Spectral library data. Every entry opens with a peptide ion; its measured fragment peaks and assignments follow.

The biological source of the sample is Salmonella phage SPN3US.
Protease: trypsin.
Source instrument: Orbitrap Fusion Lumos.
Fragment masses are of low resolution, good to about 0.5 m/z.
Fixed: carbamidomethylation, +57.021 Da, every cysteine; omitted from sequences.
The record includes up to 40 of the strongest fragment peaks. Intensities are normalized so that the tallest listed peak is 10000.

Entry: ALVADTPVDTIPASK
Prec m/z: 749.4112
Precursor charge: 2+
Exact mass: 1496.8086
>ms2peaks
110.1/886
129.2/1973 y1-H2O
147.2/1008 y1
157.1/3960 a2
158.0/839
169.1/826
171.1/1346
175.3/1017
185.2/7036 b2
186.2/1164
199.2/1096
217.1/822 y2-NH3
234.2/1471 y2
239.2/990
284.3/3608 b3
285.2/1046
286.1/1332
288.2/842 y3-NH3
312.2/1515
355.2/907 b4
383.2/853
384.2/1311 y4-H2O
387.2/834
395.2/803
402.3/10000 y4
403.3/4336
413.3/1337
464.9/812
515.3/1013 y5
526.4/880
571.3/1067 b6
616.5/859 y6
731.5/893 y7
732.4/1041
740.8/1119
927.5/2629 y9
928.5/3513
1029.6/1075
1144.6/1111
1215.6/1305
$$$$
Probability: 99%